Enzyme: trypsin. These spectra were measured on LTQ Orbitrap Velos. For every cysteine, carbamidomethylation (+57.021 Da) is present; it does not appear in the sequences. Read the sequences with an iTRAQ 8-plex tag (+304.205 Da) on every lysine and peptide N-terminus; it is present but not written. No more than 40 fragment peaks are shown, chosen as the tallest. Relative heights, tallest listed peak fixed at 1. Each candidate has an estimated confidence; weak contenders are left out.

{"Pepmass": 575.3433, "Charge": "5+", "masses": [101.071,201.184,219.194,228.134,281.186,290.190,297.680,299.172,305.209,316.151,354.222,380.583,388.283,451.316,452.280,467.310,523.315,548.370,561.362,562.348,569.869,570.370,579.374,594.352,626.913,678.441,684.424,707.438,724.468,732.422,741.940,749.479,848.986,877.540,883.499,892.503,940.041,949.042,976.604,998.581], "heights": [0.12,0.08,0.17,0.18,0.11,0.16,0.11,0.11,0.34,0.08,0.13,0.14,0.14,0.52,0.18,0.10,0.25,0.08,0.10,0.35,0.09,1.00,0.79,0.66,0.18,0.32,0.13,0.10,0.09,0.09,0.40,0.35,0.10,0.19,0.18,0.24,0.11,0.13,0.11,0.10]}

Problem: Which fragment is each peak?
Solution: {"101.071": "Imm-Q", "228.134": "int. VQ", "290.190": "y2²⁺", "299.172": "int. VQA", "305.209": "intact tag", "316.151": "int. DSI", "451.316": "y1", "452.280": "b1", "523.315": "b2", "561.362": "b5-H2O²⁺", "562.348": "y2-NH3", "570.370": "b5²⁺", "579.374": "y2", "594.352": "b3", "626.913": "b6²⁺", "678.441": "y3", "684.424": "b7²⁺", "707.438": "b4", "741.940": "b8²⁺", "749.479": "y4", "848.986": "b10²⁺", "877.540": "y5", "883.499": "b11-H2O²⁺", "892.503": "b11²⁺", "940.041": "b12-H2O²⁺", "949.042": "b12²⁺", "976.604": "y6", "998.581": "b13²⁺"}

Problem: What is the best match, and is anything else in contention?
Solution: FAALKLDDVDSIVQAVQK
Est. probability: 99%

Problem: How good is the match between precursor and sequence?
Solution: Error -1.3 ppm vs. calculated m/z 575.3440.

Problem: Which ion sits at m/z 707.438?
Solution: Identity of m/z 707.438: b4 - the first 4 residues (FAAL), charge 1+.

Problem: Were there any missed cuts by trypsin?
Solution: Total missed: 1 (after K5).